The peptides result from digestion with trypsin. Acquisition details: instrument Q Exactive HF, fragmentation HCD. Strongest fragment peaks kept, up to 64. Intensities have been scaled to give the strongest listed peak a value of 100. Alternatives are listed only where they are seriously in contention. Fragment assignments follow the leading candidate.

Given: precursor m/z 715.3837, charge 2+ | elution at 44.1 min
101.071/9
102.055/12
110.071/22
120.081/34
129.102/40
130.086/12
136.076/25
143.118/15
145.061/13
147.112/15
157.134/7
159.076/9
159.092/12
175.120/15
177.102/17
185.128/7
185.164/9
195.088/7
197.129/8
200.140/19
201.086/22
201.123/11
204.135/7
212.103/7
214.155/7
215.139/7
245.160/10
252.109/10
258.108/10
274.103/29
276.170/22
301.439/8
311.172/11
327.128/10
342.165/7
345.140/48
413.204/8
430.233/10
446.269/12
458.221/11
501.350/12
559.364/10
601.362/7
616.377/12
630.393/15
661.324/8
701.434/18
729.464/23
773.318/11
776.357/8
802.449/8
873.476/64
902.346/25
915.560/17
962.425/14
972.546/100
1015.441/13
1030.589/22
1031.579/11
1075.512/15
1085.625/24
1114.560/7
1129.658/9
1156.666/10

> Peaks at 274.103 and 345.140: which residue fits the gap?
The gap is 71.037, which matches alanine (A), residue mass 71.037.

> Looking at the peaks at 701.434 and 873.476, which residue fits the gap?
The interval measures 172.042 and matches aspartate (D) with carbamidomethylation, residue mass 172.048.

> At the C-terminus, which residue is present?
R (arginine).

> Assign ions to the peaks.
y1 at 175.120, y4 at 446.269, y6 at 630.393, y7 at 701.434, y8 at 873.476, y9 at 972.546, y10 at 1085.625, y11 at 1156.666, b2 at 145.061, b3 at 274.103, b4 at 345.140, b5 at 458.221, b4-18 at 327.128, a5 at 430.233, internal GEA at 258.108, Imm-E at 102.055

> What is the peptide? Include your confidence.
SGEAIVD(cam)AALSALR (fairly confident)

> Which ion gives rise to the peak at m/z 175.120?
What appears at m/z 175.120 is y1, namely the last residue (R), charge 1+.

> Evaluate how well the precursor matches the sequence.
The theoretical value, m/z 715.3859, yields a relative error of -3.1 ppm.

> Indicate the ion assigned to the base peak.
m/z 972.546, ion y9, the last 9 residues (VDAALSALR), charge 1+.

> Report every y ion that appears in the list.
y1, y4, y6, y7, y8, y9, y10 and y11.